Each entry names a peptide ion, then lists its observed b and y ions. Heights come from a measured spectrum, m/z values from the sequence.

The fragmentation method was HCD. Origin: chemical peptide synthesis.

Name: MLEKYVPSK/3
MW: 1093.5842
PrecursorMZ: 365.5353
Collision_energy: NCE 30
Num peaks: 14
147.113 37 y1
166.102 10 y3++
234.145 43 y2
245.132 9 b2
331.198 100 y3
361.216 5 y6++
374.174 2 b3
430.266 12 y4
482.279 3 y8++
502.269 7 b4
593.329 10 y5
665.333 8 b5
721.424 11 y6
850.467 2 y7

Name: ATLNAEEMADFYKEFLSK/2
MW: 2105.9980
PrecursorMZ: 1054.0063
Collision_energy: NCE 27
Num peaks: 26
147.113 23 y1
173.092 20 b2
234.145 67 y2
347.229 45 y3
400.219 34 b4
471.256 38 b5
494.297 42 y4
623.340 28 y5
729.341 19 b7
751.435 27 y6
818.882 16 y13++
854.400 45 y14++
860.382 23 b8
911.422 100 y15++
914.498 20 y7
967.964 91 y16++
1061.567 47 y8
1176.594 56 y9
1247.631 84 y10
1378.671 64 y11
1507.714 72 y12
1613.715 30 b14
1636.756 66 y13
1707.793 19 y14
1821.836 17 y15
1873.868 19 b16

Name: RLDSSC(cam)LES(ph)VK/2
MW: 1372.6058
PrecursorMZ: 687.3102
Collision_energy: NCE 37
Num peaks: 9
147.113 58 y1
246.181 15 y2
270.192 6 b2
385.219 37 b3
472.251 5 b4
559.283 25 b5
719.314 100 b6
832.398 77 b7
961.441 30 b8

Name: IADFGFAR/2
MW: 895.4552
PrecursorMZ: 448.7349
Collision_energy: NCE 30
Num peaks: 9
175.119 8 y1
185.128 25 b2
246.156 2 y2
300.155 13 b3
393.224 3 y3
450.246 30 y4
597.314 56 y5
712.341 100 y6
783.378 77 y7

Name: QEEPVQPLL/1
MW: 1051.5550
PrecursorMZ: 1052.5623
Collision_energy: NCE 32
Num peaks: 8
245.186 48 y2
258.108 19 b2
342.239 82 y3
387.151 100 b3
470.297 22 y4
583.272 24 b5
666.419 46 y6
711.331 57 b6

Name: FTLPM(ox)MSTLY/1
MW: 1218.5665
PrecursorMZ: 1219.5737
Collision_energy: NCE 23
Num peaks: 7
606.296 7 b5
737.336 12 b6
824.368 11 b7
858.374 100 y7
925.416 18 b8
971.458 14 y8
1038.500 47 b9

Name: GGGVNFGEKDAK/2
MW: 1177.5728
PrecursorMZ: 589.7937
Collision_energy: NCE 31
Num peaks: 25
115.050 3 b2
147.113 27 y1
172.072 20 b3
218.150 100 y2
271.140 29 b4
333.177 19 y3
385.183 6 b5
397.706 5 y7++
423.709 2 b9++
454.727 26 y8++
461.272 19 y4
504.261 16 y9++
532.251 9 b6
532.772 19 y10++
561.283 12 y11++
589.273 10 b7
647.336 68 y6
718.315 3 b8
794.404 45 y7
846.410 2 b9
908.447 75 y8
961.437 36 b10
1007.516 2 y9
1032.474 8 b11
1064.537 2 y10